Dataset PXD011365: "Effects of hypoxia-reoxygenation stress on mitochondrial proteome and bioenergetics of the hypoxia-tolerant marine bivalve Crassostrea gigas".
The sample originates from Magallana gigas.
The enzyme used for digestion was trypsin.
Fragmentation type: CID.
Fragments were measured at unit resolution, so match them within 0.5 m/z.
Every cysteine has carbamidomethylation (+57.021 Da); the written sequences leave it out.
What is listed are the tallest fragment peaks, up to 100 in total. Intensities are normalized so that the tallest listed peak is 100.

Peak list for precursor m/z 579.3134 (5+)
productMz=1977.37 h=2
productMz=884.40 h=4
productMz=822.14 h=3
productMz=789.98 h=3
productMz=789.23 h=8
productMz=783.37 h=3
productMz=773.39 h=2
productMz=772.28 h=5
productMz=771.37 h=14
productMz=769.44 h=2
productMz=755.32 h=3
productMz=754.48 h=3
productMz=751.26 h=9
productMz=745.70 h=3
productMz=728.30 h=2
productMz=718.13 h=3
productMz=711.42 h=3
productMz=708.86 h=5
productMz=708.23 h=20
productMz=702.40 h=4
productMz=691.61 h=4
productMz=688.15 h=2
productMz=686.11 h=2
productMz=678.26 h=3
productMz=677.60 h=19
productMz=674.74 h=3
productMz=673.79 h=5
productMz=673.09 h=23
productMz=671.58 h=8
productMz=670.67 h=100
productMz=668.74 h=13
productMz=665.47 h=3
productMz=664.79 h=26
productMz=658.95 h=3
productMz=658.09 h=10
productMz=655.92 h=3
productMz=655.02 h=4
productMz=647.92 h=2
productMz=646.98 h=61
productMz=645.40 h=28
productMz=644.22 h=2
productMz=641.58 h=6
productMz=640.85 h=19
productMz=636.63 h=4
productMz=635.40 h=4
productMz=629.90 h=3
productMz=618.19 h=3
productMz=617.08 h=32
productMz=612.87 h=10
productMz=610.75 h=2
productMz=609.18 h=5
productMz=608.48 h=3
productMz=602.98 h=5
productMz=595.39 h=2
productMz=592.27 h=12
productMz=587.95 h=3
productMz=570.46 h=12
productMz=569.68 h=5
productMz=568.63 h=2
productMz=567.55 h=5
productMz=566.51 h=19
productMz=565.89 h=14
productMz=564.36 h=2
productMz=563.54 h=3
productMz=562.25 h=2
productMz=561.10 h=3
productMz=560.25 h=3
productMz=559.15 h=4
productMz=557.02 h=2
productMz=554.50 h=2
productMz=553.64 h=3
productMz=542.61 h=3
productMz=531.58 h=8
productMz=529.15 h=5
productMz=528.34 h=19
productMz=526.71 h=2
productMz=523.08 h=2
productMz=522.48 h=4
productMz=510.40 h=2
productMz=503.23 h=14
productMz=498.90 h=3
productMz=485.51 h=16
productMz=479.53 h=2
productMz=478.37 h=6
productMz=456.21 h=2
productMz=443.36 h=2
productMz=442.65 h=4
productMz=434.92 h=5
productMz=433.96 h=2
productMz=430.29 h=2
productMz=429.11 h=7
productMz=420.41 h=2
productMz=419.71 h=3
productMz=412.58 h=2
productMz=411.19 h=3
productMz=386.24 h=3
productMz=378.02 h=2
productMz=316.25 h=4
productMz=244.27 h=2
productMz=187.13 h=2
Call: DAELVNELANQLQALHVVLSHTNVHK
Estimated probability: 99%
Modified residues: none
Molecular formula: C126H206N38O40
Monoisotopic mass: 2891.5254 Da
Error: +1.8 ppm
Matched intensity: 42%
Bonds covered: 8 of 25
Residues the ladder does not order: D1-A2, N10-K26
Peak labels: b2 = 187.13, b3 = 316.25, b4-H2O = 411.19, b4 = 429.11, b4 isotope = 430.29, b5 = 528.34, b5 isotope = 529.15, y17-H2O+++ = 640.85, y17+++ = 646.98, y18-H2O+++ or y18-NH3+++ = 664.79, y18+++ = 670.67, y19+++ = 708.23, y20+++ = 751.26, b7-NH3 = 754.48, b7 = 771.37, b7 isotope = 772.28, y21+++ = 789.23, b8 = 884.40